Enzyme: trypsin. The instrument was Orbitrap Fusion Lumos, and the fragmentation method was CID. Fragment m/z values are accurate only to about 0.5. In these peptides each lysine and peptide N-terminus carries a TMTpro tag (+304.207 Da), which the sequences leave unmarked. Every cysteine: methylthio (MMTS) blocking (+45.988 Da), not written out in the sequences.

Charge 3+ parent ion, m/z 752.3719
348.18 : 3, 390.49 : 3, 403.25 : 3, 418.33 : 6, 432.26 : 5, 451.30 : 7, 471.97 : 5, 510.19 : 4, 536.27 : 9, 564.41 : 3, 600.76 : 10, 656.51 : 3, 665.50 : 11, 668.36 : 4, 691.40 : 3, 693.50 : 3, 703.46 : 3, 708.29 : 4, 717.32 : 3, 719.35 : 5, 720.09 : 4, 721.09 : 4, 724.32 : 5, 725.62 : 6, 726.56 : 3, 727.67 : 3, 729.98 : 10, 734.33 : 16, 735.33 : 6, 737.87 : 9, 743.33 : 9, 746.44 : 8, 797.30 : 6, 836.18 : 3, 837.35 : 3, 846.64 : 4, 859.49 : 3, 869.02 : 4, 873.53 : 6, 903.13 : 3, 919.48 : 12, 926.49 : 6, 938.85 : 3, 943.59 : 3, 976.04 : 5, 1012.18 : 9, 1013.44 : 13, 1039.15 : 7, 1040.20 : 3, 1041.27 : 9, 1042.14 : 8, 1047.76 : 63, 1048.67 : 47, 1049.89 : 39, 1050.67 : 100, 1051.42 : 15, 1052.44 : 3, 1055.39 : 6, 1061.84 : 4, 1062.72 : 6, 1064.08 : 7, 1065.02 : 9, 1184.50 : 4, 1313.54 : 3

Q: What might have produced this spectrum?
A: LTCEEEEEKMFGR
Estimated confidence: high

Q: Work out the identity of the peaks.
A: 919.48 [y12++], 665.50 [y8++], 600.76 [y7++], 729.98 [y9++], 1041.27 [b12++], 536.27 [y6++], 746.44 [precursor-H2O+++], 926.49 [b5+], 1055.39 [b6+], 418.33 [b1+], 873.53 [b9++], 797.30 [b4+], 668.36 [b3+], 1184.50 [b7+], 510.19 [y4+], 869.02 [y11++], 1313.54 [b8+]

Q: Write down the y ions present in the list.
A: y4, y6, y7, y8, y9, y11 and y12.